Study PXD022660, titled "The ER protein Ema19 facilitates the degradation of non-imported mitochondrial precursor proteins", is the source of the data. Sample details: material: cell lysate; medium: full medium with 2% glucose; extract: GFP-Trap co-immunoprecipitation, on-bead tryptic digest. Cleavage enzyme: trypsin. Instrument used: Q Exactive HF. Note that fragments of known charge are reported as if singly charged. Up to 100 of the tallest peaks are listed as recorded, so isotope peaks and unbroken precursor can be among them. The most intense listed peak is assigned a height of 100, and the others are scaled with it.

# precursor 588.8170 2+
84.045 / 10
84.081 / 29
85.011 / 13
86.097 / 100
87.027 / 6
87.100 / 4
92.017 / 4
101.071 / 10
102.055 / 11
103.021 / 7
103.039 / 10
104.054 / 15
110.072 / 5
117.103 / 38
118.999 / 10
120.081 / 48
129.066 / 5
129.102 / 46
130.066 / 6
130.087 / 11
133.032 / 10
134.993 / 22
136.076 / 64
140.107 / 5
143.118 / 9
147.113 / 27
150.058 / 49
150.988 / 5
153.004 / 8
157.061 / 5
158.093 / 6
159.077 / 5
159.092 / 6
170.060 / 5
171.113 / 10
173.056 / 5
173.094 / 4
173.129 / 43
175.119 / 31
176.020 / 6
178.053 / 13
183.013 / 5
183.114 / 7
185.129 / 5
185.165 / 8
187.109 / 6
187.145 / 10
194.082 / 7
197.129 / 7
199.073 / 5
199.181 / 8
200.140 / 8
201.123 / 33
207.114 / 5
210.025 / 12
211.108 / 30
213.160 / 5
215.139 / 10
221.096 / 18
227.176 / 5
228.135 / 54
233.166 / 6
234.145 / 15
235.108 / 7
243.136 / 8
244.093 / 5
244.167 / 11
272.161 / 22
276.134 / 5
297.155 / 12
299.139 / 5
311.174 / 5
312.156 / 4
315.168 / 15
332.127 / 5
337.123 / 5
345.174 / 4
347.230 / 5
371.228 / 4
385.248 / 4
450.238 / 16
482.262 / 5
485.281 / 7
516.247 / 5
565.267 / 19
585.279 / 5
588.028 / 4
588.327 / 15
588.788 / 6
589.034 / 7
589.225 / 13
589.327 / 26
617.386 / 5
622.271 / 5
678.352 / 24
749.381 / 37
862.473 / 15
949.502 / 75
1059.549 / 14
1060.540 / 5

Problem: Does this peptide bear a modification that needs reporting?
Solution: No modification to report.

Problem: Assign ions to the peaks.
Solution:
84.05,Q-NH3 immonium
84.08,K-NH3 immonium
86.10,L/I immonium
87.10,L/I immonium isotope
101.07,Q immonium
129.10,y1-H2O+
130.09,y1-NH3+
147.11,y1+
200.14,a2+
211.11,b2-NH3+
228.14,b2+
234.15,y2+
272.16,int(SLA)
297.16,b3-H2O+
315.17,b3+
332.13,int(LDC)
347.23,y3+
385.25,int(SLAL)
450.24,y4+
482.26,b5-NH3+
565.27,y5+
678.35,y6+
749.38,y7+
862.47,y8+
949.50,y9+
1059.55,y10-H2O+

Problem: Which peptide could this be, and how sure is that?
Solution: VQSLALDCLSK
Probability correct: 99%

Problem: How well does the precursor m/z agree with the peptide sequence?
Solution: Against the calculated m/z of 588.8183, the error is -2.2 ppm.

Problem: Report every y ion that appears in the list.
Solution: y1, y2, y3, y4, y5, y6, y7, y8 and y9.

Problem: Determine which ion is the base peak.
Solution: The signal at m/z 86.097 is annotated L/I immonium: the immonium ion of leucine or isoleucine.

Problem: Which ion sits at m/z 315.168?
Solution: m/z 315.168 = b3+; the first 3 residues (VQS), charge 1+.